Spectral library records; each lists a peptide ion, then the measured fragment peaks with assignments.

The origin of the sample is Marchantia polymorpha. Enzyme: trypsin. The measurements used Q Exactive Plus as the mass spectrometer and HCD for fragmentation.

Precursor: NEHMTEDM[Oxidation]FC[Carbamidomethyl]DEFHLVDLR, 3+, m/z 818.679
288.202   100 [y2+]
110.071   28 [immonium H]
381.150   22 [b3+]
752.439   14 [y6+]
120.081   14 [immonium F]
615.380   13 [y5+]
363.140   12 [b3-H2O+]
502.297   11 [y4+]
851.428   11
737.644   11 [y17+++]
175.118   10 [y1+]
403.228   9 [y3+]
797.343   8 [prec-CH4SO+++]
512.191   8 [b4+]
1083.910   7 [b17++]
971.917   7 [y15++]
269.106   7 [int. HM]
899.507   7 [y7+]
129.102   7
716.312   6
939.920   6 [y15-CH4SO++]
1037.936   6 [y16++ M+1]
376.723   6 [y6++]
1143.577   6 [y9+]
962.369   5
1303.602   5 [y10+]
1051.909   5
1005.941   5
1005.453   4
813.000   4 [prec-NH3+++]
465.245   4 [int. HLVD]
216.097   4 [a2+]
857.314   4 [b7+]
920.322   4 [b14++]
613.235   4 [b5+]
364.120   3 [b3-NH3+]
1037.437   3 [y16++]
1004.342   3 [b8+]
133.043   3 [immonium C(cam)]
102.055   3 [immonium E]
Assignment confidence: 99%